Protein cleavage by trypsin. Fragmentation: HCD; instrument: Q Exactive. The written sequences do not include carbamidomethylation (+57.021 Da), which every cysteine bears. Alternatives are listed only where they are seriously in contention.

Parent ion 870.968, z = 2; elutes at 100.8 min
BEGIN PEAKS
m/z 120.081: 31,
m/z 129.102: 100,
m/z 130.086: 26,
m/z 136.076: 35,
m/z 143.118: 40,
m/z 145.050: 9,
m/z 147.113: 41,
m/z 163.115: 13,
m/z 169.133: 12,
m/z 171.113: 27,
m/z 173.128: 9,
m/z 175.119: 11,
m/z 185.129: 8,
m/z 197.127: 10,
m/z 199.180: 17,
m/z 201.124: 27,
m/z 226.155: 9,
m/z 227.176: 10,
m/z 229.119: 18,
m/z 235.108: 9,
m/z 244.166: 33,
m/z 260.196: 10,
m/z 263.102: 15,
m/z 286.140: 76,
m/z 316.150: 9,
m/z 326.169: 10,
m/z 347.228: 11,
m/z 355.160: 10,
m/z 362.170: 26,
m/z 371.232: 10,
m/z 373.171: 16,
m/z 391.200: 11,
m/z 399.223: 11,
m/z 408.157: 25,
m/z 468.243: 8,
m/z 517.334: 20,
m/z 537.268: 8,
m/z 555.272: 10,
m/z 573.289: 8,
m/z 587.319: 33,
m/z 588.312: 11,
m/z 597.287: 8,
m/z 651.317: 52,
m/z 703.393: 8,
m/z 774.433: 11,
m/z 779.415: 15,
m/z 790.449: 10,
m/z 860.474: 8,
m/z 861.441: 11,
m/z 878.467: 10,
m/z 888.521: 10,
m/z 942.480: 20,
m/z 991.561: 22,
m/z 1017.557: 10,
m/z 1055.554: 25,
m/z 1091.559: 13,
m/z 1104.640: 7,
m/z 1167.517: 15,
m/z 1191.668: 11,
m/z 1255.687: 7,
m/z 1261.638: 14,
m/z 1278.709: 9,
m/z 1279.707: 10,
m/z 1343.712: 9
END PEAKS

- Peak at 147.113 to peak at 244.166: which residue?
  Delta = 97.053; match: proline (P) (residue mass 97.053).

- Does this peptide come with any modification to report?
  Yes, record oxidation on M13.

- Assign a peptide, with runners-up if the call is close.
  GLDLSSILYKPYM[Oxidation]PK [very strong, 99%]

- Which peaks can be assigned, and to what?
  129.10 -> y1-18 | 286.14 -> b3 | 651.32 -> y5 | 147.11 -> y1 | 143.12 -> a2 | 136.08 -> immonium Y | 244.17 -> y2 | 587.32 -> y5-64 | 171.11 -> b2 | 130.09 -> y1-17 | 1055.55 -> y8 | 408.16 -> internal PYM[Oxidation] | 991.56 -> y8-64 | 942.48 -> y7 | 779.42 -> y6 | 391.20 -> y3 | 399.22 -> b4 | 1279.71 -> y11-64 iso1 | 555.27 -> b6-18 | 371.23 -> a4 | 226.16 -> y2-18 | 1278.71 -> y11-64 | 316.15 -> internal DLS | 573.29 -> b6 | 468.24 -> b5-18 | 1255.69 -> y10 | 1104.64 -> y9-64

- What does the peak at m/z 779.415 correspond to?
  The ion at m/z 779.415 is y6, corresponding to the last 6 residues (KPYMPK), charge 1+.

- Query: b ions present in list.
  b2, b3, b4 and b6.